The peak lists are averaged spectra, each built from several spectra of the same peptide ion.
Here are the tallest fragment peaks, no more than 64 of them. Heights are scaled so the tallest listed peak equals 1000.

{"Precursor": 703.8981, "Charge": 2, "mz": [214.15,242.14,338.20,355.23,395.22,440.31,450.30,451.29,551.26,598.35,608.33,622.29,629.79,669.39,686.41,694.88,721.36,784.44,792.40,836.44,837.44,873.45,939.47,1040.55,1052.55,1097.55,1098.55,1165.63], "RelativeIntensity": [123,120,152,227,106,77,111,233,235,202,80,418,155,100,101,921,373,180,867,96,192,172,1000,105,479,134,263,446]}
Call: QILLFAVASESTK, 99%
Formula: C64H107N15O20 | Theoretical neutral mass: 1405.7817 Da | Bond coverage: 7 of 12
Peak identities: y_9 (939.47) | prec-H2O^2+ (694.88) | y_8 (792.40) | y_10 (1052.55) | y_11 (1165.63) | y_6 (622.29) | y_7 (721.36) | y_5 (551.26) | b_4-NH3 (451.29) | b_3 (355.23) | b_5-NH3 (598.35) | b_3-NH3 (338.20) | a_2 (214.15) | b_2 (242.14) | b_4-H2O (450.30) | b_6 (686.41) | b_6-NH3 (669.39)

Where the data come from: Sample organism: Zea mays. The data were collected using CID fragmentation.